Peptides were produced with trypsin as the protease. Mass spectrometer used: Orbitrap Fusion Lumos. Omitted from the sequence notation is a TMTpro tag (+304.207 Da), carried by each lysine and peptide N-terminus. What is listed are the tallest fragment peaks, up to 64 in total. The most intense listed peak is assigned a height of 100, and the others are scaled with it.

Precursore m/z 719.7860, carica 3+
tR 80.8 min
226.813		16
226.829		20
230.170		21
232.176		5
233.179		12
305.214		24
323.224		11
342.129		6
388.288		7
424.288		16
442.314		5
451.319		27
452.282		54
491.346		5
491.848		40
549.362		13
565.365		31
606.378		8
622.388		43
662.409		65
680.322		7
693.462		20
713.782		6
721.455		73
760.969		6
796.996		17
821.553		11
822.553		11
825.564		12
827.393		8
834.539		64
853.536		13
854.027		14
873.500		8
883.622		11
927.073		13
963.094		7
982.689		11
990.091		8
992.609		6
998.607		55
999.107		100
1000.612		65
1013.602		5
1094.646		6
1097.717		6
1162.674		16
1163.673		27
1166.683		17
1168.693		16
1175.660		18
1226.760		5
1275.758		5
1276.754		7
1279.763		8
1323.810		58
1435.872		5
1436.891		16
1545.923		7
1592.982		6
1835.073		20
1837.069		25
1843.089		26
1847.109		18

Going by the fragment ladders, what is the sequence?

The neutral mass calculated from the precursor m/z 719.7860 and charge 3+ is 2156.336 Da.

From a start of water plus a proton (19.018), the y ions read from the C-terminal end:
y1 451.319: +432.301 = K(+304.21)
y2 883.622: +432.303 = K(+304.21)
y3 982.689: +99.067 = V
y4 1097.717: +115.028 = D
y5 1226.760: +129.043 = E
y6 1323.810: +97.050 = P
y7 1436.891: +113.081 = L/I
y 1592.982: +156.091 = possibly R, or G + V
Taking the last y ion from MH+ leaves 564.36 = possibly F + L/I, after taking off the terminal +304.21

b ladder from the N-terminus, baseline proton = 1.007:
b1 452.282: +451.275 = F with the terminal +304.21
b2 565.365: +113.083 = L/I
b3 622.388: +57.023 = G
b4 721.455: +99.067 = V
b5 834.539: +113.084 = L/I
b 1175.660: +341.121 = residues left unassigned
Difference between MH+ less water and the last b ion: 963.67 = residues left unassigned

The matching sequence is FLGVLPEDVKK, which has a calculated mass of 2156.339 Da. Caveat: nothing in these steps tells L from I.

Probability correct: 99%
Explained peaks: 451.319 -> y1 +K, 883.622 -> y2 +K, 442.314 -> y2++, 982.689 -> y3 +V, 491.848 -> y3++, 1097.717 -> y4 +D, 549.362 -> y4++, 1226.760 -> y5 +E, 1323.810 -> y6 +P, 662.409 -> y6++, 1436.891 -> y7 +L, 1592.982 -> y9 +GV, 796.996 -> y9++, 853.536 -> y10++ +L, 452.282 -> b1 +F, 565.365 -> b2 +L, 622.388 -> b3 +G, 721.455 -> b4 +V, 834.539 -> b5 +L, 1175.660 -> b8 +PED, 854.027 -> b10++ +VK, 424.288 -> a1, 693.462 -> a4, 713.782 -> prec-H2O+++, 342.129 -> int(PED), 873.500 -> int(PEDVK), 305.214 -> tag ion